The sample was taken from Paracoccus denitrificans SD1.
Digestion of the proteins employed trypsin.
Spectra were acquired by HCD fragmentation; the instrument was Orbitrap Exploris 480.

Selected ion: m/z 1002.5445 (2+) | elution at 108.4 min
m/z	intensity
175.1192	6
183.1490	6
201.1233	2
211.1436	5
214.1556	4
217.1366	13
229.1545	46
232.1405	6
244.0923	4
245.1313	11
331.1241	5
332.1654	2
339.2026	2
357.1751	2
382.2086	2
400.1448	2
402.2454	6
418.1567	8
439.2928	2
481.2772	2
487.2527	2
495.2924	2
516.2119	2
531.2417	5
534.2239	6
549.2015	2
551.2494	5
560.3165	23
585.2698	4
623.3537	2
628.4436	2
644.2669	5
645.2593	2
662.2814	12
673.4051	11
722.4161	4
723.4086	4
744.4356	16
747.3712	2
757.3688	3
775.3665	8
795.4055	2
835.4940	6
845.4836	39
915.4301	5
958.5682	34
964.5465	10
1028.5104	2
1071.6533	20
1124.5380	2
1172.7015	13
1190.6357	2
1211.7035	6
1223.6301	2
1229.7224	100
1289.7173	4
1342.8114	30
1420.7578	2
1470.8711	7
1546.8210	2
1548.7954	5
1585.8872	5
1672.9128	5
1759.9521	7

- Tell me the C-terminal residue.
  Arginine, symbol R.

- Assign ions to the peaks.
  175.1192 is y1 | 201.1233 is internal LS | 217.1366 is a2 | 232.1405 is y2 | 244.0923 is internal DQ | 245.1313 is b2 | 331.1241 is internal SDQ | 332.1654 is b3 | 357.1751 is internal DQI | 402.2454 is y4 | 418.1567 is internal SSDQ | 516.2119 is b5-H2O | 534.2239 is b5 | 560.3165 is y6 | 644.2669 is b6-H2O | 645.2593 is b6-NH3 | 662.2814 is b6 | 673.4051 is y7 | 744.4356 is y8 | 747.3712 is a7 | 775.3665 is b7 | 845.4836 is y9 | 915.4301 is b9-H2O | 958.5682 is y10 | 1028.5104 is b10-H2O | 1071.6533 is y11 | 1172.7015 is y12 | 1211.7035 is y13-H2O | 1229.7224 is y13 | 1342.8114 is y14 | 1470.8711 is y15 | 1585.8872 is y16 | 1672.9128 is y17 | 1759.9521 is y18

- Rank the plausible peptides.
  MLSSDQIGTLITALGTGIGR
ID confidence: near certain
Could also be: n/a